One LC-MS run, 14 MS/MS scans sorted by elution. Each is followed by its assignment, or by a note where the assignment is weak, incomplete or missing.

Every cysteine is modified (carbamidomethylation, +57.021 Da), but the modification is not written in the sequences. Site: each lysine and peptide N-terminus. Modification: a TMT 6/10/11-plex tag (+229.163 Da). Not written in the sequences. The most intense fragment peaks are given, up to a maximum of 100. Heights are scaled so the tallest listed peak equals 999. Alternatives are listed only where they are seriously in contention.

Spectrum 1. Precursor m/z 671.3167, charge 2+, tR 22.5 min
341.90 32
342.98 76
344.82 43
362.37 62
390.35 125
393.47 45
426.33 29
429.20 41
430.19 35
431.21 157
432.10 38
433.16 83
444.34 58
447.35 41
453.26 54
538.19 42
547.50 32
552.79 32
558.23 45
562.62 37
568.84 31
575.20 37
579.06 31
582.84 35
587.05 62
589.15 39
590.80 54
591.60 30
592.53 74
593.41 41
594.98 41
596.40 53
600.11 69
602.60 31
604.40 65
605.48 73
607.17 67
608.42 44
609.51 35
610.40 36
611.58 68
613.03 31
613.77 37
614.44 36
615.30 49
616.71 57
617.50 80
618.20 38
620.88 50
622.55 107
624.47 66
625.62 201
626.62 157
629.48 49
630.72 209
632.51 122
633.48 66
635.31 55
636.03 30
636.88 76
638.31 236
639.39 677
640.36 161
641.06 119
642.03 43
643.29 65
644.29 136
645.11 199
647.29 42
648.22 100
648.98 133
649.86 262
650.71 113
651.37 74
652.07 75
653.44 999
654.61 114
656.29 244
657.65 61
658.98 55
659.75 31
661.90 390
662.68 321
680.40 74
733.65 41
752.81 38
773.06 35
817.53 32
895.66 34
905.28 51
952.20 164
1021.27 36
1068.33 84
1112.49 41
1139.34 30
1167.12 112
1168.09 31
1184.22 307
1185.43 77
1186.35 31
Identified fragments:
- 638.31: y5
- 952.20: y8 +GPC
- 390.35: b1 +C
- 905.28: b6
- 1068.33: b7 +Y
- 429.20: b2-H2O
- 661.90: precursor-H2O++
Top candidate: CGPCNSYVR, 0.90
Modified residues: only the fixed ones
Bonds covered: 4 of 8
Order not shown by the fragments: G2-C4, N5-S6, V8-R9

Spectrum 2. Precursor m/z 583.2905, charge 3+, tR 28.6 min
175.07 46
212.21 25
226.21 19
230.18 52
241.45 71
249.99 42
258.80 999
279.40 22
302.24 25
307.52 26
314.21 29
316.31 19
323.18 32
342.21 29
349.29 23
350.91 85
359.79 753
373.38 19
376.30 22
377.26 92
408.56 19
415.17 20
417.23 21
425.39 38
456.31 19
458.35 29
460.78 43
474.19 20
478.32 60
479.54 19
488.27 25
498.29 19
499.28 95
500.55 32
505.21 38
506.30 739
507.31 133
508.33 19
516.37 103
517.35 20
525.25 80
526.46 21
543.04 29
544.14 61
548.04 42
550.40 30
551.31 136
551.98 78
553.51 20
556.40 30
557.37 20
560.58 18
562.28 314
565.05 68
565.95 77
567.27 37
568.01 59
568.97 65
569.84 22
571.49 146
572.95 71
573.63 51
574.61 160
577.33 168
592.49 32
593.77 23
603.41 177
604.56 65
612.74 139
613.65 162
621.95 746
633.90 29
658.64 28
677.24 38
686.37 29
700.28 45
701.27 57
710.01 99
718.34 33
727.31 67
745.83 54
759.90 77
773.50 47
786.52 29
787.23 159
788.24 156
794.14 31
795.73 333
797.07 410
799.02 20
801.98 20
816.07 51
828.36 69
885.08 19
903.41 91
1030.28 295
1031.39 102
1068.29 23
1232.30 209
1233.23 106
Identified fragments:
- 175.07: y1 +R
- 516.37: y4 +GQR
- 258.80: y4++
- 718.34: y6 +SD
- 359.79: y6++
- 417.23: y7++ +D
- 460.78: y8++ +S
- 621.95: y11++ +PPQ
- 686.37: y12++ +E
- 377.26: b1 +F
- 506.30: b2 +E
- 603.41: b3 +P
- 828.36: b5 +PQ
- 1030.28: b7 +SD
- 787.23: b12++
- 314.21: y2-NH3
- 499.28: y4-NH3
- 903.41: y8-NH3
- 612.74: y11-H2O++
- 488.27: b2-H2O
- 349.29: a1
- 478.32: a2
- 350.91: y6-H2O++ or b4++
- 577.33: precursor-H2O+++
- 507.31: b2 iso1
- 517.35: y4 iso1
- 604.56: b3 iso1
- 1031.39: b7 iso1
Top candidate: FEPPQSDSDGQRR, 0.99
Modified residues: only the fixed ones
Bonds covered: 8 of 12
Organism: Homo sapiens
Order not shown by the fragments: P4-Q5, S8-D9, G10-R12

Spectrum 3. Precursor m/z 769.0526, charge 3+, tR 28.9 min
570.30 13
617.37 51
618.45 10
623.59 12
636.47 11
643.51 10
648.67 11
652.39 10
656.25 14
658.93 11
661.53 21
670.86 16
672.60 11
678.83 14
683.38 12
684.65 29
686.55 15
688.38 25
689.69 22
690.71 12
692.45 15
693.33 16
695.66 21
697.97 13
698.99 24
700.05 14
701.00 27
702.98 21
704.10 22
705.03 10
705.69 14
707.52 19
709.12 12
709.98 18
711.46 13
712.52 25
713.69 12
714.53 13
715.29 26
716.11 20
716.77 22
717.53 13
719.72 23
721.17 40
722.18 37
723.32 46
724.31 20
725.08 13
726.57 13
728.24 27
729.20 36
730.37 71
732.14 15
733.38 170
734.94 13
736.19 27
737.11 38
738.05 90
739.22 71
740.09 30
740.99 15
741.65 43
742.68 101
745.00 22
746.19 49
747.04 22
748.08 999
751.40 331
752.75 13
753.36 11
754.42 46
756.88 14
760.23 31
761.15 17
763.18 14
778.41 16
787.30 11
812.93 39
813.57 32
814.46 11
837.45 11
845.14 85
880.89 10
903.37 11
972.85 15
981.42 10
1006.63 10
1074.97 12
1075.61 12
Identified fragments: no ion series assigned
Top candidate: unidentified

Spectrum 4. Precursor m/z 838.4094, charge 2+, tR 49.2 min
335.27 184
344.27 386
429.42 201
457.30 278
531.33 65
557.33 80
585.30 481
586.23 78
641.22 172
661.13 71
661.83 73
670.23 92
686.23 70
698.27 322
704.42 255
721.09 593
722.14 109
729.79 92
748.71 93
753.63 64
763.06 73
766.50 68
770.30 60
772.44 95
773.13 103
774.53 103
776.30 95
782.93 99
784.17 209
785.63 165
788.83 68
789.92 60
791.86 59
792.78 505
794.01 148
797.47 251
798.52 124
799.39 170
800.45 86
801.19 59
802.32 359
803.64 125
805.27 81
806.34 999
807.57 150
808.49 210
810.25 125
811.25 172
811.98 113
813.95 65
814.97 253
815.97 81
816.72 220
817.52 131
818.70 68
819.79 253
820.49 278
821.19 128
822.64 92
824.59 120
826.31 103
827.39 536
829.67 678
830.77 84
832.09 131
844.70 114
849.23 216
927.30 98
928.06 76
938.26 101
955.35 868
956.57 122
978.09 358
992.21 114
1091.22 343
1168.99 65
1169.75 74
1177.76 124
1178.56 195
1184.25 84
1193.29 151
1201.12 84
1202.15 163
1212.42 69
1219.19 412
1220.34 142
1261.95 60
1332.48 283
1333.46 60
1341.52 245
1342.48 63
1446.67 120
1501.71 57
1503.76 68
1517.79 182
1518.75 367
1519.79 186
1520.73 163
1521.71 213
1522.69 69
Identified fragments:
- 721.09: y5
- 849.23: y6 +Q
- 978.09: y7 +E
- 1091.22: y8 +L
- 1219.19: y9 +Q
- 1332.48: y10 +I
- 344.27: b1 +N
- 457.30: b2 +I
- 585.30: b3 +Q
- 698.27: b4 +L
- 827.39: b5 +E
- 955.35: b6 +Q
- 1212.42: b8 +PC
- 1341.52: b9 +E
- 1501.71: b10 +C
- 810.25: b5-NH3
- 557.33: a3
- 670.23: a4
- 829.67: precursor-H2O++
- 586.23: b3 iso1
- 722.14: y5 iso1
- 1220.34: y9 iso1
- 1333.46: y10 iso1
- 1342.48: b9 iso1
Top candidate: NIQLEQPCECR, 0.99
Modified residues: only the fixed ones
Bonds covered: 9 of 10
Organism: Homo sapiens
Order not shown by the fragments: P7-C8

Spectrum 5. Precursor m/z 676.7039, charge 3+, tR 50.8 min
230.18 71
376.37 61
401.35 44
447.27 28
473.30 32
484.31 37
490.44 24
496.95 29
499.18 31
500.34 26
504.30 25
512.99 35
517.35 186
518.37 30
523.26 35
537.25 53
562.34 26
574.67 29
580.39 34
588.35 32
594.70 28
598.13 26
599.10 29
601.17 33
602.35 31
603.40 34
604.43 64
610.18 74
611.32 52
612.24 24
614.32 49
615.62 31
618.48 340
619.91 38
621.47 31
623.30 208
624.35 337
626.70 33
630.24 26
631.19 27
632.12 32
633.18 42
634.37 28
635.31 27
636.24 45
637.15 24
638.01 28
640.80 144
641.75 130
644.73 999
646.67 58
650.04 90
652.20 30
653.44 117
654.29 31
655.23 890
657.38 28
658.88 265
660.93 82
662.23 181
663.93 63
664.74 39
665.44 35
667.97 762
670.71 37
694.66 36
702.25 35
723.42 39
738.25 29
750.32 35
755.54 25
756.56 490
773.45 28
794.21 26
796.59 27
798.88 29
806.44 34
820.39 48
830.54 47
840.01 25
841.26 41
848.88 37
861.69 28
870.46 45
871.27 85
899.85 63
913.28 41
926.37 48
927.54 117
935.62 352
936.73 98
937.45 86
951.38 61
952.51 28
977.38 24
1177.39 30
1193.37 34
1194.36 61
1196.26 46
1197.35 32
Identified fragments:
- 517.35: y4
- 653.44: y10++
- 447.27: b2 +GC
- 723.42: b4 +YL
- 756.56: b10++
- 927.54: b13++ +QTI
- 871.27: b12++ or y13++
- 518.37: y4 iso1
Top candidate: GCYLATGSKDQTIR, 0.98
Modified residues: only the fixed ones
Bonds covered: 4 of 13
Organism: Homo sapiens
Order not shown by the fragments: G1-C2, Y3-L4, A5-D10, Q11-I13

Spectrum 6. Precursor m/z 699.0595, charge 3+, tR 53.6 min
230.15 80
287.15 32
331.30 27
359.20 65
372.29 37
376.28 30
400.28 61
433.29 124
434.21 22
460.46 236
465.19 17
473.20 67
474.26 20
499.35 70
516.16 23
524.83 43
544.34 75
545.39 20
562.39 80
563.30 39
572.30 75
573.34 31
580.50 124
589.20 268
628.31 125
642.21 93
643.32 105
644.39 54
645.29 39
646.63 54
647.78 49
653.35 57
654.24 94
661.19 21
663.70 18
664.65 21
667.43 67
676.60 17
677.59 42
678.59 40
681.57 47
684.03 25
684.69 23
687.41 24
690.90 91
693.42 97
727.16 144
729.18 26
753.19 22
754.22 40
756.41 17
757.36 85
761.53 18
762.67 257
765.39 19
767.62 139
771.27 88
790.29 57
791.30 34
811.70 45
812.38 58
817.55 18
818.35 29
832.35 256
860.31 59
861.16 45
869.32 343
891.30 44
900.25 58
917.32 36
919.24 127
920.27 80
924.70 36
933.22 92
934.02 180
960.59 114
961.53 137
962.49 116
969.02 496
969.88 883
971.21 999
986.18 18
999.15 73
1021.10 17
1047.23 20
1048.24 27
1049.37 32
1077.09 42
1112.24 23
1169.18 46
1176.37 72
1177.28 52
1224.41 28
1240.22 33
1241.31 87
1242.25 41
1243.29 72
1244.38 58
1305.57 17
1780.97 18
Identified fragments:
- 376.28: y1 +K
- 433.29: y2 +G
- 562.39: y3 +E
- 1305.57: y7
- 653.35: y7++
- 727.16: y8++ +F
- 762.67: y9++ +A
- 869.32: y11++ +NV
- 473.20: b2 +EN
- 572.30: b3 +V
- 643.32: b4 +A
- 790.29: b5 +F
- 767.62: b9++
- 832.35: b10++ +E
- 460.46: b6++ or y4++
- 589.20: y6++ or b8++
- 919.24: b6 or y4
- 434.21: y2 iso1
- 474.26: b2 iso1
- 563.30: y3 iso1
- 573.34: b3 iso1
- 644.39: b4 iso1
- 791.30: b5 iso1
Top candidate: ENVAFEQEKEGK, 0.99
Modified residues: only the fixed ones
Bonds covered: 8 of 11
Organism: Homo sapiens
Order not shown by the fragments: E6-K9

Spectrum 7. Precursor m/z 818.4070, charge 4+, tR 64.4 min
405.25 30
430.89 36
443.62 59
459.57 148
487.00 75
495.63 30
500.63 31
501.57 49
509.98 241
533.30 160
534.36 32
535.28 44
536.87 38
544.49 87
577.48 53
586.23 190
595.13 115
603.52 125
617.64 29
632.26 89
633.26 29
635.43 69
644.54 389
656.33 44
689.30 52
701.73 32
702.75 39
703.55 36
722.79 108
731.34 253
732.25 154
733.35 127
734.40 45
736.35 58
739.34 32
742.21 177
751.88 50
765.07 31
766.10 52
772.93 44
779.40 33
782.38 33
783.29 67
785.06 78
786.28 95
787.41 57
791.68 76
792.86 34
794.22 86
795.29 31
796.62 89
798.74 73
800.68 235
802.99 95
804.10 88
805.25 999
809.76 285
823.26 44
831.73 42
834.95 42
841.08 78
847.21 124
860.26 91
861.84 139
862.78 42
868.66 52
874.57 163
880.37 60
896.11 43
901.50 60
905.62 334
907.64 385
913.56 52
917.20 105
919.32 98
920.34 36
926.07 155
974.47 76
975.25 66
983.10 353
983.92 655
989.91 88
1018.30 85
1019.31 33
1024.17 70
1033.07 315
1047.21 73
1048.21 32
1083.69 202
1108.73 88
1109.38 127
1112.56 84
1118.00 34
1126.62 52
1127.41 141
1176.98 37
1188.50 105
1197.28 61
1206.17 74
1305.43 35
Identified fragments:
- 405.25: y3 +TER
- 533.30: y4 +Q
- 632.26: y5 +V
- 919.32: y8 +DAT
- 805.25: y12++
- 861.84: y13++ +N
- 926.07: y14++ +Q
- 983.92: y15++ +D
- 1033.07: y16++ +V
- 1083.69: y17++ +T
- 1127.41: y18++ +S
- 1206.17: y20++ +GT
- 847.21: y21+++ +Q
- 860.26: b5
- 1018.30: b7 +GT
- 905.62: b14++
- 1112.56: b16++ +GK
- 586.23: b3-NH3
- 1188.50: b9-H2O
- 917.20: y14-H2O++ or b6
- 534.36: y4 iso1
- 633.26: y5 iso1
- 920.34: y8 iso1
- 1019.31: b7 iso1
Top candidate: NVCEQGTSTVDQNFGKQDATVQTER, 0.99
Modified residues: only the fixed ones
Bonds covered: 15 of 24
Organism: Homo sapiens
Order not shown by the fragments: N1-E4, G6-T7, G15-K16, D18-T20, T23-R25

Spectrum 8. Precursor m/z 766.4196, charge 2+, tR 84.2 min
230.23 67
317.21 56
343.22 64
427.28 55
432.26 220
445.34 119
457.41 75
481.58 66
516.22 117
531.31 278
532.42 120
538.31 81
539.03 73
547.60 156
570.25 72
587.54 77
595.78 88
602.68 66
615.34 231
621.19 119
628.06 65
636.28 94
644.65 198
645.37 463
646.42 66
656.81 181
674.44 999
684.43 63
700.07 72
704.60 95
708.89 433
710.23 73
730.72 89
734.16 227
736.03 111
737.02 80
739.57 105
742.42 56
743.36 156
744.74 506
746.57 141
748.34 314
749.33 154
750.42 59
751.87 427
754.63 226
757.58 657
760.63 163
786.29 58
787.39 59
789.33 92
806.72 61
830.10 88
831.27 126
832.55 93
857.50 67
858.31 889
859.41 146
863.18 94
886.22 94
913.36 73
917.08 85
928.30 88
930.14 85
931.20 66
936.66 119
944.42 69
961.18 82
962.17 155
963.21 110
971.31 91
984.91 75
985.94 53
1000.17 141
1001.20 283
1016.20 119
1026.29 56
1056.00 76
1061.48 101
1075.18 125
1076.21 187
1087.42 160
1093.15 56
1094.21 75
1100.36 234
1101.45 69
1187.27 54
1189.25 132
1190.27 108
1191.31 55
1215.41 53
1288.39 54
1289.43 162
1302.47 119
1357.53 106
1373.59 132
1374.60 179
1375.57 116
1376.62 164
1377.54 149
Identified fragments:
- 432.26: y4
- 674.44: y6 +LE
- 789.33: y7 +D
- 1087.42: y10 +AVQ
- 317.21: b1 +S
- 445.34: b2 +Q
- 516.22: b3 +A
- 615.34: b4 +V
- 743.36: b5 +Q
- 858.31: b6 +D
- 971.31: b7 +L
- 1100.36: b8 +E
- 1357.53: b11 +SLG
- 427.28: b2-H2O
- 757.58: precursor-H2O++
- 859.41: b6 iso1
- 1101.45: b8 iso1
Top candidate: SQAVQDLESLGR, 0.99
Modified residues: only the fixed ones
Bonds covered: 9 of 11
Organism: Homo sapiens
Order not shown by the fragments: S9-G11

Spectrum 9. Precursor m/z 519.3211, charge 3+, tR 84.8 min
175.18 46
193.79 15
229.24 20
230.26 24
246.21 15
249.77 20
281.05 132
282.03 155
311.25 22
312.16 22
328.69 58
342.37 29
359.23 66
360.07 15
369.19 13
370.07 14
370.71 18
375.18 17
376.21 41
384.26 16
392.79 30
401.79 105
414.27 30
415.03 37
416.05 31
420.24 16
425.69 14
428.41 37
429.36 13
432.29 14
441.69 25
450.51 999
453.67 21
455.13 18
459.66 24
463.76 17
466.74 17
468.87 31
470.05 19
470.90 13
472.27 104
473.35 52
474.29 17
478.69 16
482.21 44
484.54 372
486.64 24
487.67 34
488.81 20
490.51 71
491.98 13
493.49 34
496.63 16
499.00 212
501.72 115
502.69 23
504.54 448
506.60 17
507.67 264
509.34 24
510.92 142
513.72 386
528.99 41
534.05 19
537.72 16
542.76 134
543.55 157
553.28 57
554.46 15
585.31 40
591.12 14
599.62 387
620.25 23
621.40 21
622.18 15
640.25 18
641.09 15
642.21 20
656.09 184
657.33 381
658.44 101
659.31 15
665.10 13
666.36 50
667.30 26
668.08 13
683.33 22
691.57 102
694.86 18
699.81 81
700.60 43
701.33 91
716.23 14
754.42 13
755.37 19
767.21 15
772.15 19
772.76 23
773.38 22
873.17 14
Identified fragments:
- 175.18: y1 +R
- 359.23: y3 +IA
- 472.27: y4 +L
- 657.33: y6 +NA
- 450.51: b6++
- 507.67: b7++ +N
- 542.76: b8++ +A
- 599.62: b9++ +L
- 656.09: b10++ +I
- 691.57: b11++ +A
- 553.28: b3-NH3
- 666.36: b4-NH3
- 360.07: y3 iso1
- 554.46: b3-NH3 iso1
- 658.44: y6 iso1
- 667.30: b4-NH3 iso1
Top candidate: RIALTDNALIAR, 0.99
Modified residues: only the fixed ones
Bonds covered: 6 of 11
Organism: Homo sapiens
Order not shown by the fragments: R1-D6

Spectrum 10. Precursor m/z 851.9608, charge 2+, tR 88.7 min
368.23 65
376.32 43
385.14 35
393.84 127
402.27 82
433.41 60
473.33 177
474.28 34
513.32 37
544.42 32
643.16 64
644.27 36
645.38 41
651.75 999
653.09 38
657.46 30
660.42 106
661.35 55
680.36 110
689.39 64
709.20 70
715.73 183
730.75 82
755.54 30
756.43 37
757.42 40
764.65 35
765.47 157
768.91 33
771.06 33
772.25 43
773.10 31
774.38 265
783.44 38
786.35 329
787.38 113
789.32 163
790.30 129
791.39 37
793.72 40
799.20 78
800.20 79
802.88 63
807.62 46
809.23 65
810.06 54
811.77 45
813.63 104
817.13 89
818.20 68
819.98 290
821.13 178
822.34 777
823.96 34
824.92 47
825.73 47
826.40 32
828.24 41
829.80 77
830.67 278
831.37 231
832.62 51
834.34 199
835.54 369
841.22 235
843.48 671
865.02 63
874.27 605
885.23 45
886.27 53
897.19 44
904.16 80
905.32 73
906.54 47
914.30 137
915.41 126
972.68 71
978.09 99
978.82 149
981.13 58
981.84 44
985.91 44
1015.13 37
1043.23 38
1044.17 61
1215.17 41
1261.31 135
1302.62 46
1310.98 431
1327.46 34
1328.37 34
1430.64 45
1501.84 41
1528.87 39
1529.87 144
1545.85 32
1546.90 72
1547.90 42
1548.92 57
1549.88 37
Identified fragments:
- 660.42: y6
- 789.32: y7 +E
- 651.75: y12++
- 402.27: b2 +GD
- 473.33: b3 +A
- 914.30: b7
- 1528.87: b13
- 772.25: y7-NH3
- 474.28: b3 iso1
- 661.35: y6 iso1
Top candidate: GDAAVRDELMAAVR, 0.99
Modified residues: only the fixed ones
Bonds covered: 5 of 13
Organism: Homo sapiens
Order not shown by the fragments: G1-D2, A4-D7, L9-V13

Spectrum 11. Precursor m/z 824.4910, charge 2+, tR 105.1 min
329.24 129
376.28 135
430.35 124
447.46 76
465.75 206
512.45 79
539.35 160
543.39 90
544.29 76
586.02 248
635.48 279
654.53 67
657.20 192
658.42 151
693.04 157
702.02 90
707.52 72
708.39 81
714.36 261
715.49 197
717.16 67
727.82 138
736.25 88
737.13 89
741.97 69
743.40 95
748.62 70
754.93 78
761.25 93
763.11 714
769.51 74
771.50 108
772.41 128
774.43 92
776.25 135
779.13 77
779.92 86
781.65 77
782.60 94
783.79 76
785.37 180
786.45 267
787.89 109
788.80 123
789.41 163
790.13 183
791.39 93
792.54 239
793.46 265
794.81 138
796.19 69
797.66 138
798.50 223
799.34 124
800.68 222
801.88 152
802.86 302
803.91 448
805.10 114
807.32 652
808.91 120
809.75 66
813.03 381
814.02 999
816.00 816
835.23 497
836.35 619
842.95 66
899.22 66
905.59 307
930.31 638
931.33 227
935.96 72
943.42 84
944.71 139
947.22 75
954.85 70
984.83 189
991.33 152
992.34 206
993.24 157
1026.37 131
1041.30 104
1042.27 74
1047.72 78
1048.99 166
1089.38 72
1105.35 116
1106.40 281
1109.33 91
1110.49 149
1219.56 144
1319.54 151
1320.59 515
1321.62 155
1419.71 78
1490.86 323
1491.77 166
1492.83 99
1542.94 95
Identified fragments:
- 539.35: y5
- 835.23: y8 +PAQ
- 991.33: y10 +GV
- 1105.35: y11 +N
- 430.35: b2 +VT
- 543.39: b3 +L
- 657.20: b4 +N
- 714.36: b5 +G
- 813.03: b6 +V
- 1109.33: b9 +PAQ
- 796.19: b6-NH3
- 785.37: a6
- 329.24: b1 or y3
- 1319.54: y13 or b11
Top candidate: VTLNGVPAQPLGPR, 0.90
Modified residues: only the fixed ones
Bonds covered: 6 of 13
Organism: Homo sapiens
Order not shown by the fragments: V1-T2, P7-Q9, P10-R14

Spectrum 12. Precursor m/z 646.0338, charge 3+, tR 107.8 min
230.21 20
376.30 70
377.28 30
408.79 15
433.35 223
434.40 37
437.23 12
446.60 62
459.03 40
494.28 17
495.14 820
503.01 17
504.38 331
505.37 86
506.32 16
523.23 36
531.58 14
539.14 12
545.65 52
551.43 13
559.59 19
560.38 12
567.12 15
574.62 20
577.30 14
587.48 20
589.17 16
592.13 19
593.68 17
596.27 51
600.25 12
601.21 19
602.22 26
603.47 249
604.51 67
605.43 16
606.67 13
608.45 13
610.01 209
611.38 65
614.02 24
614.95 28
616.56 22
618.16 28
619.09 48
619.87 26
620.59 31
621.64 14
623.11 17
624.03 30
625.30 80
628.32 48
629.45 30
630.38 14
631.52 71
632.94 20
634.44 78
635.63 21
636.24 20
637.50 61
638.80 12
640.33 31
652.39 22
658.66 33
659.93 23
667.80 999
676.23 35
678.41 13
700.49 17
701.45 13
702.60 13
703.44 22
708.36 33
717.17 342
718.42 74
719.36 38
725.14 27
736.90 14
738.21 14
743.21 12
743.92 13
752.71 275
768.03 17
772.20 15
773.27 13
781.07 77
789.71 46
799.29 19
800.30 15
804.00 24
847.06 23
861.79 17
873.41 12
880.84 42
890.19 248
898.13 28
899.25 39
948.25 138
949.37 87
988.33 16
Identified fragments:
- 376.30: y1 +K
- 433.35: y2 +G
- 504.38: y3 +A
- 603.47: y4 +V
- 718.42: y5 +D
- 634.44: y10++
- 495.14: b7++
- 610.01: b9++ +TE
- 667.80: b10++ +D
- 717.17: b11++ +V
- 752.71: b12++ +A
- 781.07: b13++ +G
- 625.30: y10-H2O++
- 434.40: y2 iso1
- 505.37: y3 iso1
- 604.51: y4 iso1
Top candidate: RLGIFGDTEDVAGK, 0.99
Modified residues: only the fixed ones
Bonds covered: 7 of 13
Organism: Homo sapiens
Order not shown by the fragments: R1-I4, F5-D7, T8-E9

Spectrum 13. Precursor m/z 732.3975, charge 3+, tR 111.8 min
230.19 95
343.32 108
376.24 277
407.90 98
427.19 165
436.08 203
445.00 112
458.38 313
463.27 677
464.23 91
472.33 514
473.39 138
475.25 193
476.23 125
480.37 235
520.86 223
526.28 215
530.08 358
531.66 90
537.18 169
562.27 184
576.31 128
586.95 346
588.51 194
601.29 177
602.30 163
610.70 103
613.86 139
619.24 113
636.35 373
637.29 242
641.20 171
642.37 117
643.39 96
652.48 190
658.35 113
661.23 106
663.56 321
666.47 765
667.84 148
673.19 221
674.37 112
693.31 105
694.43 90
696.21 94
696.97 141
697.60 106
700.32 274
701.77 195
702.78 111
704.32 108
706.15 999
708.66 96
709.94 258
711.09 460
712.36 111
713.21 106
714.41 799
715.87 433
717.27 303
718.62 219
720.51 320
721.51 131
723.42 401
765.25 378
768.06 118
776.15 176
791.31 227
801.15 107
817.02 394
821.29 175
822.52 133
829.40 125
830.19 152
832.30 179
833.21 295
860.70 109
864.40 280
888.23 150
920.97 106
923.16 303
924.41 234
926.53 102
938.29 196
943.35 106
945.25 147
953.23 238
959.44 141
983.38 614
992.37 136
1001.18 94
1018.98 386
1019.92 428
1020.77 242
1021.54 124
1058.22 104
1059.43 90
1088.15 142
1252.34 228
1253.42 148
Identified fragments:
- 537.18: y4
- 765.25: y6 +VE
- 864.40: y7 +V
- 992.37: y8 +Q
- 343.32: b1 +I
- 407.90: b3++ +KN
- 472.33: b4++ +E
- 520.86: b5++ +P
- 715.87: b8++ +YQV
- 830.19: b10++ +VE
- 666.47: b7++ or y5
Top candidate: IKNEPYQVVECAMR, 0.99
Modified residues: only the fixed ones
Bonds covered: 8 of 13
Organism: Homo sapiens
Order not shown by the fragments: K2-N3, V9-E10, C11-R14

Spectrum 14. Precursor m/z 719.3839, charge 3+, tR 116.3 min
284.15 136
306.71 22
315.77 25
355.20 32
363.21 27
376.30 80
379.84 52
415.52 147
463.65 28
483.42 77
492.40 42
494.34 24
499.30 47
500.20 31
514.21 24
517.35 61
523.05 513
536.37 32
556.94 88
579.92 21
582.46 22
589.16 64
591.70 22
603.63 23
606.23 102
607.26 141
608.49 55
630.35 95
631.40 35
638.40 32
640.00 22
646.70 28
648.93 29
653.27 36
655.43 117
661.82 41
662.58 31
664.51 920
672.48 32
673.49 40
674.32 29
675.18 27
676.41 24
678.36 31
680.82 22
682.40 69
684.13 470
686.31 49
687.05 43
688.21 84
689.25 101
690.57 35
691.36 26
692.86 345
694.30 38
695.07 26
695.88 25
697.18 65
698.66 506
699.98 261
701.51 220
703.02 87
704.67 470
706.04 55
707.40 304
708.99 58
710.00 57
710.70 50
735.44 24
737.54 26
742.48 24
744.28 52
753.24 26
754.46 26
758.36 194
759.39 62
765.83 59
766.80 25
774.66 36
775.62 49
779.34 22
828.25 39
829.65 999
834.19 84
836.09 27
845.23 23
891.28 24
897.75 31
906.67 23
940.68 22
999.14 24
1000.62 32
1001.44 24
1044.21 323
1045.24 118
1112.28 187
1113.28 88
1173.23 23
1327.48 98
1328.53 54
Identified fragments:
- 363.21: y3 +STR
- 606.23: y5 +NE
- 834.19: y7 +LD
- 1044.21: y9 +PL
- 523.05: y9++
- 1327.48: y12 +PGE
- 664.51: y12++
- 699.98: y13++ +A
- 517.35: b3 +SVT
- 630.35: b4 +I
- 758.36: b5 +Q
- 829.65: b6 +A
- 415.52: b6++
- 1112.28: b9 +PGE
- 556.94: b9++
- 655.43: y12-H2O++
- 607.26: y11-NH3++ or y11-H2O++
- 631.40: b4 iso1
- 759.39: b5 iso1
- 1045.24: y9 iso1
- 1113.28: b9 iso1
- 1328.53: y12 iso1
Top candidate: SVTIQAPGEPLLDNESTR, 0.99
Modified residues: only the fixed ones
Bonds covered: 8 of 17
Organism: Homo sapiens
Order not shown by the fragments: S1-T3, P7-E9, P10-L11, L12-D13, N14-E15, S16-R18

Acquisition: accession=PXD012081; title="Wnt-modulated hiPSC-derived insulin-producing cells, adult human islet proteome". The sample was obtained from Homo sapiens. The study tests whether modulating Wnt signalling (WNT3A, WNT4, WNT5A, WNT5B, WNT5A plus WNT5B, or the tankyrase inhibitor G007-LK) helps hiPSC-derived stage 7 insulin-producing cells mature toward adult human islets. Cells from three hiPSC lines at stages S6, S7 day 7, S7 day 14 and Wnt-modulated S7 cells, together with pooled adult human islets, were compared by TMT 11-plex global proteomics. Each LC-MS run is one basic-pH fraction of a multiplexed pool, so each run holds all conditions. Sample conditions: run type: fraction series; material: hiPSC-derived pancreatic endocrine cells and adult pancreatic islets (mixed in TMT pool); extract: basic pH reversed-phase peptide fraction. Enzyme used for proteolysis: trypsin. Instrument and fragmentation method: Orbitrap Fusion, CID. Fragment tolerance: 0.5 m/z.